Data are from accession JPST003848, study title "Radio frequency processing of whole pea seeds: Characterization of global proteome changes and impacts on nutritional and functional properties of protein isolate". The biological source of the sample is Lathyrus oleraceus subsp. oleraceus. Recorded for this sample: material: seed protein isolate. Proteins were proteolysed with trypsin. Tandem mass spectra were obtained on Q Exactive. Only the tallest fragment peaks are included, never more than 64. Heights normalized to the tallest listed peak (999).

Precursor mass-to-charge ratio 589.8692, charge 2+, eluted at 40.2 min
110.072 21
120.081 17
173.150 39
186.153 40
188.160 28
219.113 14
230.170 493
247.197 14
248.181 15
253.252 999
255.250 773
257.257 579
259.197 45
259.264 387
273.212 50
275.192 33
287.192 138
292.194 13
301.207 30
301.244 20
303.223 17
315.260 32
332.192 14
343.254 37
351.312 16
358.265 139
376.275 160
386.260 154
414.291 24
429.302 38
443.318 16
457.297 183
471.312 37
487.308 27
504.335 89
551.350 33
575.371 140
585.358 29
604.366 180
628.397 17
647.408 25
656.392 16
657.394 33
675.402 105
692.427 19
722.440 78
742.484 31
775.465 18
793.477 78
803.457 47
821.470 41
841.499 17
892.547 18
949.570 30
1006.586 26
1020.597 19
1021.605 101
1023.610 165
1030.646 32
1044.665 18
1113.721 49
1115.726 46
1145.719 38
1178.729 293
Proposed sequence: (+229.16)-GVAFAQK(+229.16)
Estimated probability: 0.99
Also possible: n/a
Modifications: a TMT 6/10/11-plex tag on the N-terminus and a TMT 6/10/11-plex tag on K7 | Chemical formula: C49[13C]8H93N11[15N]2O13 | Calculated mass: 1177.7225 Da | Precursor error: +1.2 ppm | Matched intensity: 39% | Bond coverage: 6 of 6 | Precursor neutral mass: 1177.724 Da
Peak identities: {"whole tag": 230.170, "parent": 1178.729, "b3": 457.297, "b4": 604.366, "y1": 376.275, "b2": 386.260, "y3": 575.371, "a2": 358.265, "b1": 287.192, "b5": 675.402, "y2": 504.335, "y5": 793.477, "y4": 722.440, "b6": 803.457, "a1": 259.197, "a3": 429.302, "b5-H2O": 657.394, "y2-NH3": 487.308, "a5": 647.408, "y6": 892.547, "a6": 775.465, "immonium F": 120.081}